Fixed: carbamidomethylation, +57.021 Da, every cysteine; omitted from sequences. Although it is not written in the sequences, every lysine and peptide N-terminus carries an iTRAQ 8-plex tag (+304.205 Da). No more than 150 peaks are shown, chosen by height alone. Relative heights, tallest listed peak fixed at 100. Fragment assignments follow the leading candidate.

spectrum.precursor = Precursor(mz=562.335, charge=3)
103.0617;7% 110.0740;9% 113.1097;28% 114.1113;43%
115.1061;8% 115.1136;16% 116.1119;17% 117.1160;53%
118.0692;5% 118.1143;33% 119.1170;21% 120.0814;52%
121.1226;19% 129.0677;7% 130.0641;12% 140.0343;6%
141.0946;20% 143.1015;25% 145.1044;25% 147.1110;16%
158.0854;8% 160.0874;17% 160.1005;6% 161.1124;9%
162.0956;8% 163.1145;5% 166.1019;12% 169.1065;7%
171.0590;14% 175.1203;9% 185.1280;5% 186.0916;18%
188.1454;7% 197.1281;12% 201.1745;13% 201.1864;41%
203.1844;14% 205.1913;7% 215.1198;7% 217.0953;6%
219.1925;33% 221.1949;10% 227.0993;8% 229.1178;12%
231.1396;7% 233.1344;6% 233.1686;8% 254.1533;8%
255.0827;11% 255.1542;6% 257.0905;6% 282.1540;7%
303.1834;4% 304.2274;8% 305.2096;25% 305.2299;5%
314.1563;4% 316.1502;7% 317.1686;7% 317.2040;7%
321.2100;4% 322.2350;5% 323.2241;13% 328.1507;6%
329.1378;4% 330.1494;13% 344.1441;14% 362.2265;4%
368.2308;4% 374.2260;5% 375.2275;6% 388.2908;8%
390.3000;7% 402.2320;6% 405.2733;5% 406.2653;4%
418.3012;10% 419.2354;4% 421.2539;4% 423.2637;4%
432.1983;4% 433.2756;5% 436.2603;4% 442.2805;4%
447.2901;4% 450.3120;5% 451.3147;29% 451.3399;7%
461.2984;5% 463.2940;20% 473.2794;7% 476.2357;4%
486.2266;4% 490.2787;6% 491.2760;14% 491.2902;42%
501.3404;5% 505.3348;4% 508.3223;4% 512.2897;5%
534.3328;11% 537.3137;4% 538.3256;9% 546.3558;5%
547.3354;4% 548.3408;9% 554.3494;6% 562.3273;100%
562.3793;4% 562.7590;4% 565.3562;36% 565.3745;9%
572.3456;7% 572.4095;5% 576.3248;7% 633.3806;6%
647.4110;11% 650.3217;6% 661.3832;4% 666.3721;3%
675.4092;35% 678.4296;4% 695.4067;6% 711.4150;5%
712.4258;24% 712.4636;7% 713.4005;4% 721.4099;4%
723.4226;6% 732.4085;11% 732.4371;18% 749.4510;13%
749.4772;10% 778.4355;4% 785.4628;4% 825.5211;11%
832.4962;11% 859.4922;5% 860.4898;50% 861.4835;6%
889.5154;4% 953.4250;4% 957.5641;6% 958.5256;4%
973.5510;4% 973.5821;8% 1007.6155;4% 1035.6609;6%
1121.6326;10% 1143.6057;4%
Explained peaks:
reporter ion: 113.1097
reporter ion: 114.1113
reporter ion: 115.1061
reporter ion: 115.1136
reporter ion: 116.1119
reporter ion: 117.1160
reporter ion: 118.1143
reporter ion: 119.1170
reporter ion: 121.1226
tag ion: 305.2096
y7+++: 375.2275
y1: 451.3147
a1: 463.2940
b1: 491.2902
a2: 534.3328
y2-NH3: 548.3408
y2: 565.3562
a3: 647.4110
b3: 675.4092
y3-NH3: 695.4067
y3: 712.4258
b4: 732.4371
y4: 825.5211
a5: 832.4962
b5: 860.4898
b6: 973.5821
Best hit: WALGQIFNK (prob. 99%)
PTMs: only the fixed ones; Elemental formula: C66[13C]14H125N19[15N]2O18; Theoretical neutral mass: 1683.9922 Da; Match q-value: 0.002; From protein: Alpha-1,3-mannosyl-glycoprotein 2-beta-N-acetylglucosaminyltransferase (Mgat1, P27808); Location: 193-201; Species: Mus musculus; Measured neutral mass: 1683.983 Da; Order not shown by the fragments: none

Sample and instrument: The sample material stems from Mus musculus. Sample details: material: cultured fibroblast cells; time: 24 h treatment; medium: DMEM with 10% fetal bovine serum; mixed in run: normal NIH-3T3 and Ras-transformed NIH-3T3 cells treated with vehicle (DMSO), geldanamycin, PU-H71 or pochoxime A. Proteins were digested with trypsin. MS instrument: TripleTOF 5600.